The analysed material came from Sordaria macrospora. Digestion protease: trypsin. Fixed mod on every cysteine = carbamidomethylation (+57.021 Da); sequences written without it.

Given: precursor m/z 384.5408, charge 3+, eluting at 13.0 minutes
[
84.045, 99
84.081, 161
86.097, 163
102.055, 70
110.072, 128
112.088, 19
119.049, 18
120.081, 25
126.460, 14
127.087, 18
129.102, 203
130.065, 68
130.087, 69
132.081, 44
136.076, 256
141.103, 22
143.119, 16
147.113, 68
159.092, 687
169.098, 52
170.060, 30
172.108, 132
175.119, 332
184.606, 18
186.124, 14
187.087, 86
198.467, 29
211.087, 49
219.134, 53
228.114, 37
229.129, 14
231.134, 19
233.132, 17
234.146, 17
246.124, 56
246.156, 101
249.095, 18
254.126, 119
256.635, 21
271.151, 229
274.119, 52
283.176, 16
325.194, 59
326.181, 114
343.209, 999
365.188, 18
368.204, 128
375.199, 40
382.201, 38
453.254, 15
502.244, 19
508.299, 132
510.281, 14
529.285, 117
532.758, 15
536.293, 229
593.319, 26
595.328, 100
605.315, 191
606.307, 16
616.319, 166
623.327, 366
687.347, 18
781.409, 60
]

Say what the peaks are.
y1 +R: 175.119
y2 +A: 246.156
y3 +P: 343.209
y3(2+): 172.108
y4 +W: 529.285
y5 +S: 616.319
b2 +NR: 271.151
b3 +P: 368.204
b3(2+): 184.606
b4(2+) +P: 233.132
b5 +A: 536.293
b6 +S: 623.327
y2-17: 229.129
y3-17: 326.181
y4-17(2+): 256.635
y9-18(2+): 510.281
b2-17: 254.126
b6-18: 605.315
a5: 508.299
a6: 595.328
internal-PA-28: 141.103
internal-PA: 169.098
internal-SW-28: 246.124
internal-SW: 274.119
imm R-17: 112.088
imm W: 159.092

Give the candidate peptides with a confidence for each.
NRPPASWPAR
Confidence in the match: very strong, 99%

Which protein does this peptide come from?
Metal resistance protein YCF1 (SMACR_01966, A0A8S8ZFP1), residues 1303 to 1312.

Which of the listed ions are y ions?
y1, y2, y3, y4 and y5.